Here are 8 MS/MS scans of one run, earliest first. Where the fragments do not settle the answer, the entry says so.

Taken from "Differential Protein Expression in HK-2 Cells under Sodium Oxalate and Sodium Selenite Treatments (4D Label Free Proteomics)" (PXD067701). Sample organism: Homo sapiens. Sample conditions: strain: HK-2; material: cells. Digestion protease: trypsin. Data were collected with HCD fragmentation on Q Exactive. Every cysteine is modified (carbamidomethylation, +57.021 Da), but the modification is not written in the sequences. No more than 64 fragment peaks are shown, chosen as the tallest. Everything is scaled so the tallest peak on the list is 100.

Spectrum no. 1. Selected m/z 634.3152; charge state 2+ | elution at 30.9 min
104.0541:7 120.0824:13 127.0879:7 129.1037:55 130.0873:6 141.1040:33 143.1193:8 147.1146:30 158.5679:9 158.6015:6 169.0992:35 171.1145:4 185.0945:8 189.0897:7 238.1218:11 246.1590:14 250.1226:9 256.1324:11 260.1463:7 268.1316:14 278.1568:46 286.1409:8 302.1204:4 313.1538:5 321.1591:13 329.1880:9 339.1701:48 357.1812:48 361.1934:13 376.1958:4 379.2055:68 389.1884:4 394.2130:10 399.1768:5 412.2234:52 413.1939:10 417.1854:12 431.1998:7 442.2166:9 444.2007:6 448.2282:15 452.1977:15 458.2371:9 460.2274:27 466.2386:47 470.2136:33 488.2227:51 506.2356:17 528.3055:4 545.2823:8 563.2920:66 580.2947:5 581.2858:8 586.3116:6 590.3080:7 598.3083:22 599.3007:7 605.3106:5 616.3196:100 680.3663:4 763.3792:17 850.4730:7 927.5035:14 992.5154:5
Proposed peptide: none found
Precursor neutral mass: 1266.616 Da

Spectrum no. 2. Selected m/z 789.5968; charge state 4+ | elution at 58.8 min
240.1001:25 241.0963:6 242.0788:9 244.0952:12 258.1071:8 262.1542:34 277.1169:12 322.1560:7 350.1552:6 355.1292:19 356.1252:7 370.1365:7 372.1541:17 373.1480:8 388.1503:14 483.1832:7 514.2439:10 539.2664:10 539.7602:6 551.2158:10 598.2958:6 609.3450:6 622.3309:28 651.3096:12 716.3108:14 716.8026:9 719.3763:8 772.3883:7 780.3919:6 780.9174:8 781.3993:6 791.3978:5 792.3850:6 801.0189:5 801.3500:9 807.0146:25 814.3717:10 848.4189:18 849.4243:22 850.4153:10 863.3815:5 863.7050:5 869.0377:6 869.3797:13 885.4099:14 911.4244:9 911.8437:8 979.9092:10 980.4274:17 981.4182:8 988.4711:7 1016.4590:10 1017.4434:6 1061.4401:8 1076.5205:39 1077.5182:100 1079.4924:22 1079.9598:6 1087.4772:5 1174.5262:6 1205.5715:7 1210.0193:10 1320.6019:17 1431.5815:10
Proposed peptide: DSGQYWPSIYHTMASPCSAMAYHHDSR (90%)
Formula: C136H191N39O43S3
Explained intensity: 31%
Protein's organism: Homo sapiens
Precursor neutral mass: 3154.358 Da
Marked peaks: 242.08 b3-H2O; 262.15 y2; 370.14 b4-H2O; 388.15 b4; 514.24 y4; 551.22 b5; 651.31 y5; 716.31 y12++; 807.01 y21+++; 814.37 y6; 869.04 y22+++; 869.38 y22+++ iso1; 885.41 y7; 911.42 b16++; 979.91 y17++; 1016.46 b9-H2O; 1017.44 b9-NH3; 1061.44 y18++; 1087.48 y9; 1174.53 y10; 1210.02 y21++; 1431.58 y12

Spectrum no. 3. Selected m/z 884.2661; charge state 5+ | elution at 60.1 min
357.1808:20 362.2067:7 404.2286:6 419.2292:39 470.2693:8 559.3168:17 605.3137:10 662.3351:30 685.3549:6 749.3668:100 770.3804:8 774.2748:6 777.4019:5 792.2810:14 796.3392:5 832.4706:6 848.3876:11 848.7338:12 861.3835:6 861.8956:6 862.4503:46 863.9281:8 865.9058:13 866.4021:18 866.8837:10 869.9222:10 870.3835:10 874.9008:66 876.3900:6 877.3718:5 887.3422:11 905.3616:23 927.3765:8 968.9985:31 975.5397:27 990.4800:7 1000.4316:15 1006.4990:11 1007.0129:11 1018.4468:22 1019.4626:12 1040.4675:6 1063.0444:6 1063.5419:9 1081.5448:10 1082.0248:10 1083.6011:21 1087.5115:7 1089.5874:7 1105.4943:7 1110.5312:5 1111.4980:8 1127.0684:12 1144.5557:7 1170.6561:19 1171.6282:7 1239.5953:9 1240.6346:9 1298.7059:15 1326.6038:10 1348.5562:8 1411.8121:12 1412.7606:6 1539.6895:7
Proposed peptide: not identified
Precursor neutral mass: 4416.294 Da

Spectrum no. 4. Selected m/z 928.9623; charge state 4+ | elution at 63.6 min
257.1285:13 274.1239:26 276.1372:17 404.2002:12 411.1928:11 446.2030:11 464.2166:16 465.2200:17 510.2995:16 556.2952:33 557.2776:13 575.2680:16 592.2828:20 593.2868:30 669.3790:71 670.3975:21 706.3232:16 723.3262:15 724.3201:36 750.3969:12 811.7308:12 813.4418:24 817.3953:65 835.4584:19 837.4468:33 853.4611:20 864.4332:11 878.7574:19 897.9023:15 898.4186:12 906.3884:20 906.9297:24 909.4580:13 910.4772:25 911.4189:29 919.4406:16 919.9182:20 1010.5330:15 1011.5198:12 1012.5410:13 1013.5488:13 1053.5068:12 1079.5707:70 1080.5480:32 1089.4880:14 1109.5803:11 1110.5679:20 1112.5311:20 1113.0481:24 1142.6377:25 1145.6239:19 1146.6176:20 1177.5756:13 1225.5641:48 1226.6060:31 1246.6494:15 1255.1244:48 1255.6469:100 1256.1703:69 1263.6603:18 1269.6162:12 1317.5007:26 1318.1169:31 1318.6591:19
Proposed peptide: SFAHLLPSPEPSPEGSYVGQHSQGLGGHYADSYLK (90%)
Formula: C167H242N44O53
Explained intensity: 29%
Protein's organism: Homo sapiens
Precursor neutral mass: 3711.820 Da
Marked peaks: 411.19 int. PSPE; 510.30 y4; 556.30 b5; 669.38 b6; 811.73 b23+++; 817.40 b16++; 835.46 b8-H2O; 853.46 b8; 878.76 y25+++; 909.46 y17++; 1053.51 y9; 1079.57 b10; 1112.53 y21++; 1225.56 y23++; 1263.66 b12

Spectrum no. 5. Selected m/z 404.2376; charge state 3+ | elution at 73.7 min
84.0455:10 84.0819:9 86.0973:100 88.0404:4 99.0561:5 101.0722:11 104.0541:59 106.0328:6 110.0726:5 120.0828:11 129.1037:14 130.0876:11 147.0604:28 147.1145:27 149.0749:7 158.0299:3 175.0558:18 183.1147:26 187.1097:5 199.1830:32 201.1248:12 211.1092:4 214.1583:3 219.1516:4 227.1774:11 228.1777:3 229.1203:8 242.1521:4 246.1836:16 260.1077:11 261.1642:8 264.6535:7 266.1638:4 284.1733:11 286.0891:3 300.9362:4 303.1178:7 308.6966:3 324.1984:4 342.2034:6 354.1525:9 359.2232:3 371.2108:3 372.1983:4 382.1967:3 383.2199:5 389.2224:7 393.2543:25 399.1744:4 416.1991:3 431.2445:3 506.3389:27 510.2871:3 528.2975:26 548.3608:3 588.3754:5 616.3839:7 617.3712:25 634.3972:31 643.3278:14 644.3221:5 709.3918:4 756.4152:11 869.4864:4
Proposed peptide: no reliable match
Precursor neutral mass: 1209.691 Da

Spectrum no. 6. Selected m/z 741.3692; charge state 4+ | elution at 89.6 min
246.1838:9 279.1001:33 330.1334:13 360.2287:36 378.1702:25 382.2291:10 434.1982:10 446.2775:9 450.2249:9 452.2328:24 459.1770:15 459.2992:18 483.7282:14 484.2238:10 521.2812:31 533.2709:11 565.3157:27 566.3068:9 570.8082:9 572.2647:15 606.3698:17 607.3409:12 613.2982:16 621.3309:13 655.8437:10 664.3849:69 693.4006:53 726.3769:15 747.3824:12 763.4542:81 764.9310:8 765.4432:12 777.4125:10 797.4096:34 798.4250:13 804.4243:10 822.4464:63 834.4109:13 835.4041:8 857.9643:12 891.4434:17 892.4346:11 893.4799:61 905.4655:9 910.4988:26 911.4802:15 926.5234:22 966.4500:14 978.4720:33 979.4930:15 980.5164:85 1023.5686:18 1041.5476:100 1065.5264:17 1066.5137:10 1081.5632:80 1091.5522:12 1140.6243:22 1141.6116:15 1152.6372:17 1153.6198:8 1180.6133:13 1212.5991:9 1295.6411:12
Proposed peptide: GHSHFVSDVVISSDGQFALSGSWDGTLR via the M+1 peak (90%)
Formula: C130H193N37O43
Explained intensity: 12%
Precursor neutral mass: 2961.448 Da (M+1 peak)
Marked peaks: 434.20 b8++; 446.28 y4; 483.73 b9++; 533.27 b10++; 747.38 y6; 834.41 y7; 891.44 y8; 892.43 y17++; 966.45 b9; 978.47 y9; 1065.53 b10; 1091.55 y10

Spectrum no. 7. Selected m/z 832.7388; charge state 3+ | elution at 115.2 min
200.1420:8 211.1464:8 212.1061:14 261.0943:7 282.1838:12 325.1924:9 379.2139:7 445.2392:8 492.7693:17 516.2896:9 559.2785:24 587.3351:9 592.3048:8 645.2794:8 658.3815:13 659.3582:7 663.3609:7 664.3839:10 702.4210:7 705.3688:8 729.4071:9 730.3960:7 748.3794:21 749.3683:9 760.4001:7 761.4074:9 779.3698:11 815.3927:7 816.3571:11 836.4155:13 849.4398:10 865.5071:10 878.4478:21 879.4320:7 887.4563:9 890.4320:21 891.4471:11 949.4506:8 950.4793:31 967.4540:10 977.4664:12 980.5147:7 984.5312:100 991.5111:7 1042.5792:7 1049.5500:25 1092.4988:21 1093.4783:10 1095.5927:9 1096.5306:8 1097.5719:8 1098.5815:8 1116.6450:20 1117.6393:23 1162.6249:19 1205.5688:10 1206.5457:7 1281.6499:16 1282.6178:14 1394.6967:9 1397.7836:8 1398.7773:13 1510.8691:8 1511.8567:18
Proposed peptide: QVMALCTYPNLLDSPSFPEDAK (90%)
Formula: C110H170N26O36S2
Explained intensity: 14%
Protein's organism: Homo sapiens
Precursor neutral mass: 2495.195 Da
Marked peaks: 200.14 a2; 559.28 y5; 890.43 y8; 949.45 b8-H2O; 967.45 b8; 977.47 y9; 1092.50 y10; 1205.57 y11

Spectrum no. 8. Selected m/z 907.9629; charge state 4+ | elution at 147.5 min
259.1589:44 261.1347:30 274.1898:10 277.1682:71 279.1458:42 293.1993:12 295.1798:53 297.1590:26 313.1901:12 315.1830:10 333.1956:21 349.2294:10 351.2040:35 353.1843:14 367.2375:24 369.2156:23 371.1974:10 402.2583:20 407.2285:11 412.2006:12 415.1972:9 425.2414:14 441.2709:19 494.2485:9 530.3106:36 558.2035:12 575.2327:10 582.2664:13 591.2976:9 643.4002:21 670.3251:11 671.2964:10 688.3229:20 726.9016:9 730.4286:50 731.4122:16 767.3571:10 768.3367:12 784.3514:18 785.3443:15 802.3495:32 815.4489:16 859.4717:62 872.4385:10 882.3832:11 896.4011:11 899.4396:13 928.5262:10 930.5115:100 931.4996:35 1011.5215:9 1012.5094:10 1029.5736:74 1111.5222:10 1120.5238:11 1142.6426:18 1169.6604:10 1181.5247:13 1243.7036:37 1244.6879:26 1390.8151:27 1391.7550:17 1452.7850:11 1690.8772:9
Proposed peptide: QQSACIGGPPNACLDQLQNWFTIVAESLQQVR (90%)
Formula: C156H246N46O50S2
Explained intensity: 41%
Protein's organism: Homo sapiens
Precursor neutral mass: 3627.822 Da
Marked peaks: 274.19 y2; 415.20 b4; 530.31 y4; 558.20 b5-NH3; 575.23 b5; 643.40 y5; 671.30 b6-NH3; 688.32 b6; 730.43 y6; 784.35 b8-H2O; 785.34 b8-NH3; 802.35 b8; 859.47 y7; 882.38 b9-NH3; 930.51 y8; 1029.57 y9; 1142.64 y10; 1181.52 b12; 1243.70 y11; 1690.88 y14